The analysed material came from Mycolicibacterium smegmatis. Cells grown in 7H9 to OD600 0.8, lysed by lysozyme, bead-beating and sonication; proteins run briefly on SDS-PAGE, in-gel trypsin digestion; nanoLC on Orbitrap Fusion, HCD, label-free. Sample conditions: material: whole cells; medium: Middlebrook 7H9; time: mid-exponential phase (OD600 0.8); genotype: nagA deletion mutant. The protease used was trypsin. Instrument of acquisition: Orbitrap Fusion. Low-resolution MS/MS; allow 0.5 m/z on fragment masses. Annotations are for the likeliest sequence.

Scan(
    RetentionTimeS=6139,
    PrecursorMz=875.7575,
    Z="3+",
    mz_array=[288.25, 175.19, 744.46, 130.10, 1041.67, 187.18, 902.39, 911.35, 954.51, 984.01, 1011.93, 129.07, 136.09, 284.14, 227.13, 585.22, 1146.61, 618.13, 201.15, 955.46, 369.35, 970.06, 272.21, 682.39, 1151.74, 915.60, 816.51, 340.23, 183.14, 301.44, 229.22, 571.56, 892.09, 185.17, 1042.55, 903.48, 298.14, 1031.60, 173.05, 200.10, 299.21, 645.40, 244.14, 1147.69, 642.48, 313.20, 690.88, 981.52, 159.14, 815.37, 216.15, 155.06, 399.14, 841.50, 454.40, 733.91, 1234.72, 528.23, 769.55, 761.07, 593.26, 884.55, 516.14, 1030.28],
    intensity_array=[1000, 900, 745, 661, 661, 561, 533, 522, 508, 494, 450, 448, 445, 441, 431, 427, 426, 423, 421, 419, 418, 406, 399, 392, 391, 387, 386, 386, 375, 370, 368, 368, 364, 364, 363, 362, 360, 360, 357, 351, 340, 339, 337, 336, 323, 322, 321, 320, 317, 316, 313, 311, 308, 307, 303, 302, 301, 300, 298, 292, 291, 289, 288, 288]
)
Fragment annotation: 159.14 = imm W, 175.19 = y1, 187.18 = b2, 216.15 = a3, 244.14 = b3, 288.25 = y2, 516.14 = y9++ or y4, 645.40 = y5, 744.46 = y6, 815.37 = y7, 884.55 = y8-H2O, 902.39 = y8, 903.48 = y8 iso1, 981.52 = y17++, 1031.60 = y9, 1146.61 = y10, 1147.69 = y10 iso1
First choice: EGGHPWWTLSQLSDESAVELDIR
P(correct): 0.99
Alternative assignments: none
PTMs: none; Formula: C116H173N31O39; Intensity explained: 30%; Backbone bonds with an ion: 11 of 22; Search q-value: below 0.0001; Observed mass: 2624.251 Da